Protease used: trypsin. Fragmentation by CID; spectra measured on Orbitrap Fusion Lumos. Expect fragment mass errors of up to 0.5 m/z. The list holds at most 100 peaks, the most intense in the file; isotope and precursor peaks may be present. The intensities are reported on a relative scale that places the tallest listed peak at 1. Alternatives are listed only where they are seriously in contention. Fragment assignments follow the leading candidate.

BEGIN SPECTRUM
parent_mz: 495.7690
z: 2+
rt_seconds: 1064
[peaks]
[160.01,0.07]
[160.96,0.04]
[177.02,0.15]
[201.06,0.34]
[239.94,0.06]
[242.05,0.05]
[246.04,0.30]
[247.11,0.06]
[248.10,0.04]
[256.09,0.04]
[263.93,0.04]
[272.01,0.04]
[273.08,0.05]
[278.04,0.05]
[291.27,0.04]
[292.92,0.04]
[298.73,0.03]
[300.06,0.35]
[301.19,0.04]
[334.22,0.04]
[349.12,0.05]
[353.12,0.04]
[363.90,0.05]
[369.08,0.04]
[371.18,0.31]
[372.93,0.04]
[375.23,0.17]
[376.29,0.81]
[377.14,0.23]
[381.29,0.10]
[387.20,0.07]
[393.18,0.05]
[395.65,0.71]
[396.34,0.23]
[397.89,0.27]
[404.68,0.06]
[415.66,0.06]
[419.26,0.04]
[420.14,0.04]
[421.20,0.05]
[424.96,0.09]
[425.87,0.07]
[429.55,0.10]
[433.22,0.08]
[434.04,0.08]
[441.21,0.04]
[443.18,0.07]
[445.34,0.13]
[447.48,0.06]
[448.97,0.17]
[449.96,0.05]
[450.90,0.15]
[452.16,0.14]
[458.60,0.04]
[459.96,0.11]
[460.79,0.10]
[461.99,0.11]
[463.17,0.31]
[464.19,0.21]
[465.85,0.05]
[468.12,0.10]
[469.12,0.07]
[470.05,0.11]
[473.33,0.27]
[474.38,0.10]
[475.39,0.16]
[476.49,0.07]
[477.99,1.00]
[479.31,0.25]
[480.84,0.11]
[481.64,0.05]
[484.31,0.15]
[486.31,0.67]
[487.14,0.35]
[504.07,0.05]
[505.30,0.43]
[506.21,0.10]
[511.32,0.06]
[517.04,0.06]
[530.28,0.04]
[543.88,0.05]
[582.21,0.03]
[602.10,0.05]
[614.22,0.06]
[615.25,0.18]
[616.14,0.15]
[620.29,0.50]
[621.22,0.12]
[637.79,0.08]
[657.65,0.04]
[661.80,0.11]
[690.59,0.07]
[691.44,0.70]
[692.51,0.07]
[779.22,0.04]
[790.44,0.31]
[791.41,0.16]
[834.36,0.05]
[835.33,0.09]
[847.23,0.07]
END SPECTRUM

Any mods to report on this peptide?
Yes, record a TMT 6/10/11-plex tag on K7.

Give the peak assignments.
376.29 y1, 395.65 y5(2+), 691.44 y4, 620.29 y3, 505.30 y2, 300.06 b3, 201.06 b2, 790.44 y5, 371.18 b4, 377.14 y1 13C, 615.25 b6, 791.41 y5 13C, 621.22 y3 13C, 468.12 b5-H2O, 506.21 y2 13C, 692.51 y4 13C, 353.12 b4-H2O

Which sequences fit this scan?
{"AEVADEK(tmt)": "secure, 99%"}